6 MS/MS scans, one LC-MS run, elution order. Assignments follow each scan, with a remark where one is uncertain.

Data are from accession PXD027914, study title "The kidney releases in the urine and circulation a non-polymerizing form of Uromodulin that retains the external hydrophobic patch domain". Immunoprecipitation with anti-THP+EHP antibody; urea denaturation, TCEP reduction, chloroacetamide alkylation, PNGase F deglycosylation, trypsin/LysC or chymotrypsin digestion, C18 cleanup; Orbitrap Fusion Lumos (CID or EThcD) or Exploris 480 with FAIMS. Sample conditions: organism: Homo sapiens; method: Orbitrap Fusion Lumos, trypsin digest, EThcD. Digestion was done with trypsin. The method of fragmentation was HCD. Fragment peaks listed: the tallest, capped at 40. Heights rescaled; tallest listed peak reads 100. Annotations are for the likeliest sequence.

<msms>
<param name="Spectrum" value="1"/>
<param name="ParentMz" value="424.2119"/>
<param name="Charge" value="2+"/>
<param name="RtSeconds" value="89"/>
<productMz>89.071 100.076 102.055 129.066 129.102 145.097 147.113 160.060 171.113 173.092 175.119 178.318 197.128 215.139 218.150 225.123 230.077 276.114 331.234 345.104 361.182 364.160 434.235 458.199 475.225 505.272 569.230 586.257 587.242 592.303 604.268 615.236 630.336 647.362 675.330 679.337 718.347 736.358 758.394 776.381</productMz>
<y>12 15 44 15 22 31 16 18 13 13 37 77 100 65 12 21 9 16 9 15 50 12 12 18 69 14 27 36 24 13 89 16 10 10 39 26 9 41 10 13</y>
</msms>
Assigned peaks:
147.11  y1 +K
218.15  y2 +A
331.23  y3 +I
675.33  y6 +NDD
776.38  y7 +T
173.09  b2 +AT
129.10  y1-18
145.10  a2
Candidates:
  ATNDDIAK, 80%

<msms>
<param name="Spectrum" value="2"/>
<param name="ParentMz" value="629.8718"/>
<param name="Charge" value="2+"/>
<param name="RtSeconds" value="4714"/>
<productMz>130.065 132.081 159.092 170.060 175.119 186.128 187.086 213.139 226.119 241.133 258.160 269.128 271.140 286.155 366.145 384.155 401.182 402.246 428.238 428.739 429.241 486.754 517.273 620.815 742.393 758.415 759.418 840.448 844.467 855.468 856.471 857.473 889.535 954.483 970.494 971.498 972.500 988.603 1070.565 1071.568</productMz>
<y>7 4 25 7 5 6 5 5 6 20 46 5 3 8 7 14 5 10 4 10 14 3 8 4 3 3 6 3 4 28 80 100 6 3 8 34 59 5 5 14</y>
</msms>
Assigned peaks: nothing assigned
Candidates: unidentified

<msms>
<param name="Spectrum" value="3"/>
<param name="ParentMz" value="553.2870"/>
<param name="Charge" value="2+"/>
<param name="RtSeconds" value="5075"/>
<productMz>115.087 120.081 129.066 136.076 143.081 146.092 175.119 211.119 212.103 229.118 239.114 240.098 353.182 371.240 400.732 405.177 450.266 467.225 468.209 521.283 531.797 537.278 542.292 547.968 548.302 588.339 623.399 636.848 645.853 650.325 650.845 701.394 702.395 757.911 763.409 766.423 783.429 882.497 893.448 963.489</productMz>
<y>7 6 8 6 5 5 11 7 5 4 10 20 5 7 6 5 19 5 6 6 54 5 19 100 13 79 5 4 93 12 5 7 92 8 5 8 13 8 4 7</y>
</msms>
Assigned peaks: nothing assigned
Candidates: not identified

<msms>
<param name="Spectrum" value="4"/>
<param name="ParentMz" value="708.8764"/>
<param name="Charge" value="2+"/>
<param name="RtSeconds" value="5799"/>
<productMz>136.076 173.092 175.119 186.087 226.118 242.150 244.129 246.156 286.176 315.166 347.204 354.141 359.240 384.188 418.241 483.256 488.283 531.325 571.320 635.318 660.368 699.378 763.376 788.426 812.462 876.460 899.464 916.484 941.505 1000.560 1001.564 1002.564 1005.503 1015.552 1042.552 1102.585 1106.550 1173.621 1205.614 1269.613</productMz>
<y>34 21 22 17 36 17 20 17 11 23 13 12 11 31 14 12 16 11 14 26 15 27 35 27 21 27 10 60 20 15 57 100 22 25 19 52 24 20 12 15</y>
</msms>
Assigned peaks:
175.12  y1 +R
347.20  y3 +AT
418.24  y4 +A
531.33  y5 +L
660.37  y6 +E
788.43  y7 +Q
916.48  y8 +Q
1015.55  y9 +V
1102.59  y10 +S
1173.62  y11 +A
244.13  b2 +(carb)-TV
315.17  b3 +A
899.46  y8-17
226.12  b2-18
384.19  b4-18
483.26  b5-18
Candidates:
  (carb)-TVASVQQELAATR, 85%

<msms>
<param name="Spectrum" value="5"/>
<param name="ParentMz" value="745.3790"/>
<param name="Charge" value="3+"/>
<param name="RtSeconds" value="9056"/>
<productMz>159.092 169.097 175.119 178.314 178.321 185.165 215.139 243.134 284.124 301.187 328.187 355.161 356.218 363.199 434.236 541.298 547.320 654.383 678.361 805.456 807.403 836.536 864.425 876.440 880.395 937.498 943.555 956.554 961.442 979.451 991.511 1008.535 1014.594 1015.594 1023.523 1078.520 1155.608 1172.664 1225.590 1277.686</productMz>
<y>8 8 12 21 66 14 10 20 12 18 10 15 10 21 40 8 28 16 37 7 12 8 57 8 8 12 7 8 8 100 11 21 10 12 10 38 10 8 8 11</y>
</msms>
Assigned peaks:
175.12  y1 +R
363.20  y3 +ST
434.24  y4 +A
547.32  y5 +I
678.36  y6 +M
807.40  y7 +E
864.43  y8 +G
979.45  y9 +D
1078.52  y10 +V
1225.59  y11 +F
243.13  b2 +LE
356.22  b3 +L
654.38  b6 +INA
937.50  b9 +PAD
1008.54  b10 +A
1155.61  b11 +F
961.44  y9-18
991.51  b10-17
215.14  a2
169.10  int AP
284.12  int PAD
355.16  int APAD
Candidates:
  LELINAPADAFVDGEMIASTR via the M+1 peak, 50%
  LELLNAPADAFVDGEMIASTR via the M+1 peak, 50%
Leucine and isoleucine cannot be told apart here.

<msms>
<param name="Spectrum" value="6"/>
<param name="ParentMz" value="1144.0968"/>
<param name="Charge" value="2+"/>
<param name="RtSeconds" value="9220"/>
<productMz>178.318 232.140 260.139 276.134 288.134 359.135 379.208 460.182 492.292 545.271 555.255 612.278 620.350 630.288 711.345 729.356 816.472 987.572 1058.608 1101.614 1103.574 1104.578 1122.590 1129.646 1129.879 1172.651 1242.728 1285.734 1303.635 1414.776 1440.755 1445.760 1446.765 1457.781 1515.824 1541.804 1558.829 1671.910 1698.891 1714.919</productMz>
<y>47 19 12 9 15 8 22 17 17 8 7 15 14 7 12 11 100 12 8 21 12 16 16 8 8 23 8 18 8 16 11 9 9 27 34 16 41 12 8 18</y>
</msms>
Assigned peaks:
232.14  y2 +GR
379.21  y3 +F
492.29  y4 +L
620.35  y5 +Q
816.47  y7 +PV
987.57  y8 +K(carb)
1101.61  y9 +N
1172.65  y10 +A
1285.73  y11 +L
1457.78  y13 +GD
1558.83  y14 +T
1714.92  y16 +GV
288.13  b2 +TW
460.18  b4 +GD
630.29  b6 +LG
729.36  b7 +V
1440.76  y13-17
1541.80  y14-17
555.26  b5-18
612.28  b6-18
711.35  b7-18
260.14  a2
359.14  int WGD
Candidates:
  TWGDLGVTGDLANK(carb)PVQLFGR, 90%